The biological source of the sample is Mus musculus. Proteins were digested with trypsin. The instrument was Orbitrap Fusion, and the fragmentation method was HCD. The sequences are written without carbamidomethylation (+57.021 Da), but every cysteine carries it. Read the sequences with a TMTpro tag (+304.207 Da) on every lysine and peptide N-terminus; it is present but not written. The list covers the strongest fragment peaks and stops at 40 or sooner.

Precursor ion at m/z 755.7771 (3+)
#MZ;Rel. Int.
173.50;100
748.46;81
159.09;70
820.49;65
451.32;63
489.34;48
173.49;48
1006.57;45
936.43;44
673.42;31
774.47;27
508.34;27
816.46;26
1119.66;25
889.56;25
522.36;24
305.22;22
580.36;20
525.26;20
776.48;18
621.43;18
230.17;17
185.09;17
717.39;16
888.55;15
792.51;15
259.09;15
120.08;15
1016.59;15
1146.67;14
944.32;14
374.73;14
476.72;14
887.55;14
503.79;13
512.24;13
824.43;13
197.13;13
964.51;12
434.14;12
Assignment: ALPSFWIPSLTPEAK (confident, 99%)
PTMs: only the fixed ones
Calculated mass: 2264.3066 Da
Precursor mass error: +1.3 ppm
Intensity explained: 48%
Cleavages seen: 8 of 14
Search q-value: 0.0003
Source protein: Nitric oxide synthase-interacting protein (Nosip, Q9D6T0)
Protein positions: 158-172
Organism: Mus musculus
Neutral mass: 2264.309 Da
Residues the ladder does not order: A1-L2, P3-S4, P8-T11, P12-E13
Peaks accounted for: 120.08 (imm. F); 159.09 (imm. W); 185.09 (PS internal); 305.22 (whole tag); 374.73 (y4++); 451.32 (y1); 489.34 (b2); 522.36 (y2); 673.42 (b4); 748.46 (y4); 820.49 (b5); 1006.57 (b6); 1119.66 (b7); 1146.67 (y8)